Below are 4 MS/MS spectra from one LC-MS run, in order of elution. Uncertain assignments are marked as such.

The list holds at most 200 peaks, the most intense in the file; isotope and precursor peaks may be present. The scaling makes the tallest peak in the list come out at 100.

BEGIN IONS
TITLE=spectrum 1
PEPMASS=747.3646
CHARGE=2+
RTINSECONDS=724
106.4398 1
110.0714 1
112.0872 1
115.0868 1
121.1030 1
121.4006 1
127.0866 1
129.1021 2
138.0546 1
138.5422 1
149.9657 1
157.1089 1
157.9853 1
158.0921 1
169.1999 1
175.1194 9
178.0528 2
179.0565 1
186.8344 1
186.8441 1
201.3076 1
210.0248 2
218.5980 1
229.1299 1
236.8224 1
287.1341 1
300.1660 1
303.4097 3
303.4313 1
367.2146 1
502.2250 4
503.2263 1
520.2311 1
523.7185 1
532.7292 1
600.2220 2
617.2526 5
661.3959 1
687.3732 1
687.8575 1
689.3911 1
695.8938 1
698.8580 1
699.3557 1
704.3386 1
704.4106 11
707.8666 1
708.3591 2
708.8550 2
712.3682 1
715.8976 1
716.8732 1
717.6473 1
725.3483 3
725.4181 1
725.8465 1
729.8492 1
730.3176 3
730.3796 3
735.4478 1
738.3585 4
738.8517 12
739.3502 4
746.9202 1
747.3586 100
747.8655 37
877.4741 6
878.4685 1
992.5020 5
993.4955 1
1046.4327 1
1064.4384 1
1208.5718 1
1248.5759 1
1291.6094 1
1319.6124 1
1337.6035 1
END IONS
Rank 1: RETDDTSSATLAAR - high
PTMs: none | Precursor error: +1.9 ppm | Backbone bonds with an ion: 8 of 13 | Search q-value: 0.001 | Source protein: 2-methylcitrate dehydratase (prpD, A0A0S4KNH1) | Observed mass: 1492.715 Da
Marked peaks:
  112.0872 imm. R-NH3
  157.1089 y_1-H2O
  158.0921 y_1-NH3
  175.1194 y_1
  229.1299 y_2-NH3
  300.1660 y_3-NH3
  502.2250 b_4
  503.2263 b_4 13C
  523.7185 b_10-H2O++
  532.7292 b_10++
  600.2220 b_5-NH3
  617.2526 b_5
  689.3911 y_7
  738.3585 precursor-H2O++
  738.8517 precursor-NH3++
  739.3502 precursor-NH3++ 13C
  747.3586 precursor++
  747.8655 precursor++ 13C
  877.4741 y_9
  992.5020 y_10
  1046.4327 b_10-H2O
  1064.4384 b_10
  1208.5718 y_12
  1248.5759 b_12
  1291.6094 a_13
  1319.6124 b_13
  1337.6035 y_13

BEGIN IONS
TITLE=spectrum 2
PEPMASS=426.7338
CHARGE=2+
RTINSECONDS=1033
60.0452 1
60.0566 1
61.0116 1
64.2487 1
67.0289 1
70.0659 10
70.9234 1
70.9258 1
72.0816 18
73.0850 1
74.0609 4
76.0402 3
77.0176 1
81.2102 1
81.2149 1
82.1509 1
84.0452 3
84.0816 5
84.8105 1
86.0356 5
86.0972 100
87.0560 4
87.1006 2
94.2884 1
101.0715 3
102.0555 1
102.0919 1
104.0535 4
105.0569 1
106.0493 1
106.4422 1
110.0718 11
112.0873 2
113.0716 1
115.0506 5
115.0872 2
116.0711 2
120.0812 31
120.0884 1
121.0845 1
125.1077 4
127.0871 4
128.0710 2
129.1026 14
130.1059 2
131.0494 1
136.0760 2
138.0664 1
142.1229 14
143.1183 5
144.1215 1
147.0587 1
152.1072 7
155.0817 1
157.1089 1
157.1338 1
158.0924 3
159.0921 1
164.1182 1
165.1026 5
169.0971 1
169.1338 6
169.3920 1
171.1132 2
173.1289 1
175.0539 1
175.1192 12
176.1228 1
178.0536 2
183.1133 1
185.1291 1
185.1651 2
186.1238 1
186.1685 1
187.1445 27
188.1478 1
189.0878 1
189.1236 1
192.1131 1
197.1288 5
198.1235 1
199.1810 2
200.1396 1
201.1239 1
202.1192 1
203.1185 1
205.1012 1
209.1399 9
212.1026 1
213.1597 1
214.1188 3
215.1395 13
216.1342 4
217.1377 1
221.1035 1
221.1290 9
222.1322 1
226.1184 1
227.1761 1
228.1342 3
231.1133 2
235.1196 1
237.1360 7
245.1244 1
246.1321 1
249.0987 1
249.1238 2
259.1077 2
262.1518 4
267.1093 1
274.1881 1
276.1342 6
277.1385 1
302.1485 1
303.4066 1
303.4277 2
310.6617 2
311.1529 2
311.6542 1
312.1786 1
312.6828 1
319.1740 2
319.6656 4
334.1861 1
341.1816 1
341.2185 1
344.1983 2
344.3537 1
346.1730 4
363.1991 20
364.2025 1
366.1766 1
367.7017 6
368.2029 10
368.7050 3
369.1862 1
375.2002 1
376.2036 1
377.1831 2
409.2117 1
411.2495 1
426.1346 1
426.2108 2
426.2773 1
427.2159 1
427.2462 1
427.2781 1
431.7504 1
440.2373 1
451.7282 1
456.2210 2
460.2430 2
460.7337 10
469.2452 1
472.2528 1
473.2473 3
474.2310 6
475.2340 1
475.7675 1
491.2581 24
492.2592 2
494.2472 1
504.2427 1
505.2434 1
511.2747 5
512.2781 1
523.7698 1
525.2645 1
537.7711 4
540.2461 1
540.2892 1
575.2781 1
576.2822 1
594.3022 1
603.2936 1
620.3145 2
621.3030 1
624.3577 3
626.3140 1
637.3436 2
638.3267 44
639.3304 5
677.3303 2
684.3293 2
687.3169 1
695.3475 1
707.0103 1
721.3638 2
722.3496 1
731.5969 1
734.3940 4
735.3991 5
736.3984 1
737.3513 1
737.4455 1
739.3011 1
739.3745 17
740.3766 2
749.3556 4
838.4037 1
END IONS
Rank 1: LTFQTSR - high
PTMs: none | Precursor error: +3.4 ppm | Backbone bonds with an ion: 6 of 6 | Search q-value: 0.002 | Source protein: OmpA-like domain-containing protein (NITINOP_1832, A0A0S4KR14) | Observed mass: 851.453 Da
Marked peaks:
  60.0452 imm. S
  74.0609 imm. T
  84.0452 imm. Q-NH3
  86.0972 imm. L/I
  87.1006 imm. L/I 13C
  101.0715 imm. Q
  112.0873 imm. R-NH3
  120.0812 imm. F
  121.0845 imm. F 13C
  157.1089 y_1-H2O
  158.0924 y_1-NH3
  175.1192 y_1
  176.1228 y_1 13C
  187.1445 a_2
  188.1478 a_2 13C
  189.0878 internal-TS
  197.1288 b_2-H2O
  215.1395 b_2
  221.1290 internal-TF-CO
  222.1322 internal-TF-CO 13C
  231.1133 internal-TF-H2O
  245.1244 y_2-NH3
  246.1321 y_4++
  249.1238 internal-TF
  262.1518 y_2
  276.1342 internal-FQ
  277.1385 internal-FQ 13C
  310.6617 y_5-H2O++
  311.1529 y_5-NH3++
  311.6542 y_5-NH3++ 13C
  319.6656 y_5++
  344.1983 b_3-H2O
  346.1730 y_3-NH3
  363.1991 y_3
  364.2025 y_3 13C
  377.1831 internal-TFQ
  472.2528 b_4-H2O
  473.2473 y_4-H2O
  474.2310 y_4-NH3
  475.2340 y_4-NH3 13C
  491.2581 y_4
  492.2592 y_4 13C
  620.3145 y_5-H2O
  621.3030 y_5-NH3
  638.3267 y_5
  639.3304 y_5 13C
  721.3638 y_6-H2O
  722.3496 y_6-NH3
  739.3745 y_6
  740.3766 y_6 13C

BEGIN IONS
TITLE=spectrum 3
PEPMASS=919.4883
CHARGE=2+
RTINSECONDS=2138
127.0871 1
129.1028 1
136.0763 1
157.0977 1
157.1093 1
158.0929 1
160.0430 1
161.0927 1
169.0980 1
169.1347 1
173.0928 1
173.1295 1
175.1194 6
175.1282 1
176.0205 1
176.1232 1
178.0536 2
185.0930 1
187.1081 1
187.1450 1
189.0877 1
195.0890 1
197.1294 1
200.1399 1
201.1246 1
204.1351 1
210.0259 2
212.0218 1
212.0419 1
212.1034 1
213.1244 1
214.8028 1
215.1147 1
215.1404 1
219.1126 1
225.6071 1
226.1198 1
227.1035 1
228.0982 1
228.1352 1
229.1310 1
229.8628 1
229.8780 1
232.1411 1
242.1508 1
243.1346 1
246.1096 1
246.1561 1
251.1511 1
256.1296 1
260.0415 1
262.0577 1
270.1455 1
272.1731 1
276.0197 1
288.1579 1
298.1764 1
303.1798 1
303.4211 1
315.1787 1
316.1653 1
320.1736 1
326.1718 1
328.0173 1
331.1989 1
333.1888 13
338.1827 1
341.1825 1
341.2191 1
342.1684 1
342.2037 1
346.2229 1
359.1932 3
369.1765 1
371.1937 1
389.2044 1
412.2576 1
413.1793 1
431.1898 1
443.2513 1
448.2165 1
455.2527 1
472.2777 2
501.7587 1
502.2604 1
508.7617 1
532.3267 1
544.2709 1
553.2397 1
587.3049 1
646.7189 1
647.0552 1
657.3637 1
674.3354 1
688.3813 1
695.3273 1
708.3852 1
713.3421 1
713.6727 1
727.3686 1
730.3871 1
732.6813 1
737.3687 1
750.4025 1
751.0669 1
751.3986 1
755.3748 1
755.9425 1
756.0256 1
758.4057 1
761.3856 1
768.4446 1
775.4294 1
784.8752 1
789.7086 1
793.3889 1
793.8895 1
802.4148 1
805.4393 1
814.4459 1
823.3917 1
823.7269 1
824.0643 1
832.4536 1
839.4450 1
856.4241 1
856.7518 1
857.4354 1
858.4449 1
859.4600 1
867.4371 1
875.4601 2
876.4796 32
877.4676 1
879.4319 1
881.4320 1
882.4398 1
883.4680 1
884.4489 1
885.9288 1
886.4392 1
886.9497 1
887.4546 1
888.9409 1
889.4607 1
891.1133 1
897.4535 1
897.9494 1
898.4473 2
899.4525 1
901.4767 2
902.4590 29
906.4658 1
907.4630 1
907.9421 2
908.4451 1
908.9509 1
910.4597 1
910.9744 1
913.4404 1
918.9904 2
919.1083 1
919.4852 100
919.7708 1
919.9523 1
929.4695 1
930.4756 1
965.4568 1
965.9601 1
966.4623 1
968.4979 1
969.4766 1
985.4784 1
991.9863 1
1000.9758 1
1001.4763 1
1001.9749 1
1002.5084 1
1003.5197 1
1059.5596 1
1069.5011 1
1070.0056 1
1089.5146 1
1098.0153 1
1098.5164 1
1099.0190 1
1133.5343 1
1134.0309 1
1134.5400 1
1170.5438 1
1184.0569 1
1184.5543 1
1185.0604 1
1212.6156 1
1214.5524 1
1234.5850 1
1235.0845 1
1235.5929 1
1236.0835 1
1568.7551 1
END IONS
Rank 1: unidentified
Observed mass: 1836.962 Da

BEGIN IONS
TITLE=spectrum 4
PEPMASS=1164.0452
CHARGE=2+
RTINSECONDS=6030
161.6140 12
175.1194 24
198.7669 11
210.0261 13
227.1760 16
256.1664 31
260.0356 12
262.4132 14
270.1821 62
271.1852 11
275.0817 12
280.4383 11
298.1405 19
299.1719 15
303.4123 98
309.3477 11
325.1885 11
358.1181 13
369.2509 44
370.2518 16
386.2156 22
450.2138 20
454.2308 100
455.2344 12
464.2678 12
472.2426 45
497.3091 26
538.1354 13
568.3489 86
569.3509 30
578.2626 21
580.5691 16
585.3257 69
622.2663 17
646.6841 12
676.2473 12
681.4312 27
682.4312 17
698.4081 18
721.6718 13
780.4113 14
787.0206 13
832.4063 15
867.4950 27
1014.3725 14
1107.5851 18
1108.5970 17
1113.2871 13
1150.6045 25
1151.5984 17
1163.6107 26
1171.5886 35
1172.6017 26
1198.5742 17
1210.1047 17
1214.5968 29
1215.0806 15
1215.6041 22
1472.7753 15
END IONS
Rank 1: no confident match
Observed mass: 2326.076 Da

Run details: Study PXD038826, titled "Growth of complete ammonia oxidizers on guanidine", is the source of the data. The biological source of the sample is Candidatus Nitrospira inopinata. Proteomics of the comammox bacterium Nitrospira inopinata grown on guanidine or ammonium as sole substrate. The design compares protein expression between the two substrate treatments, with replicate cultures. The proteins had been digested by trypsin. MS instrument: Q Exactive HF | fragmentation: HCD.